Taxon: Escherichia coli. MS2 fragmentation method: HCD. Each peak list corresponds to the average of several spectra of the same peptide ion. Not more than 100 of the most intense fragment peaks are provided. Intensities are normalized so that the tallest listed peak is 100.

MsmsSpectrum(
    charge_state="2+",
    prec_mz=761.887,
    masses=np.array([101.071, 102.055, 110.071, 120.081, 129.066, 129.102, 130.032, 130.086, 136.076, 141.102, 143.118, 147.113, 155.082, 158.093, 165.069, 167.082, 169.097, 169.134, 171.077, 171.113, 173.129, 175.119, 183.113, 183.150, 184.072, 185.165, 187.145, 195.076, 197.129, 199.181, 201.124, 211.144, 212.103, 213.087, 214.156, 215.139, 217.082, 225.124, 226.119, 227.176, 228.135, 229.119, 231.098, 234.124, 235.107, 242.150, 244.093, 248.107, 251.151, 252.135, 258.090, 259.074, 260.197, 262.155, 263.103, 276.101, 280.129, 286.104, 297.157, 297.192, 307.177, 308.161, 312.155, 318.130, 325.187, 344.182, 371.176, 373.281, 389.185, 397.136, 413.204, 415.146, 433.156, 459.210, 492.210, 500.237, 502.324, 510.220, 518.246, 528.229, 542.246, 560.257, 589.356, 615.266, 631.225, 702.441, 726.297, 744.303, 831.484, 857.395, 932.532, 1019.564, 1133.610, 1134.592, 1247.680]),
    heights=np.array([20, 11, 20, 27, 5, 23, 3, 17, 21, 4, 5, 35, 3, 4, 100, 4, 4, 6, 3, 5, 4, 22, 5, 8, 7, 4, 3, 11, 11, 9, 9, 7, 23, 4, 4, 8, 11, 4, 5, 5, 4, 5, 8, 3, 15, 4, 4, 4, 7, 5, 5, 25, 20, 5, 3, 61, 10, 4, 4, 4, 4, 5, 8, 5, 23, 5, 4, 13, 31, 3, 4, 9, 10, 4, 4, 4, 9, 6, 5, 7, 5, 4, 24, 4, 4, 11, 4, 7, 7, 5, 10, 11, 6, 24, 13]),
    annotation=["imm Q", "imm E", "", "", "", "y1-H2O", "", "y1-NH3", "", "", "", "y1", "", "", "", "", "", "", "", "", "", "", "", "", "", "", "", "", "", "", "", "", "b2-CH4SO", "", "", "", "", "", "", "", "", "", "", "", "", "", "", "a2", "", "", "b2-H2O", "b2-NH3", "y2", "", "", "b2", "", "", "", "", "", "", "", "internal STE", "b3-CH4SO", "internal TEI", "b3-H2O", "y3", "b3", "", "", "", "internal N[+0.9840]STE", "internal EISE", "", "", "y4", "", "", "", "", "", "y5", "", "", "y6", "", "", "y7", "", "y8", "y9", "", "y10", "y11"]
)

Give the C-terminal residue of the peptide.
K (lysine).

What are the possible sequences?
M[+15.9949]QLN[+0.9840]STEISELIK (99%)

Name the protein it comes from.
ATP synthase subunit alpha (atpA, P0ABB0), residues 1 to 13.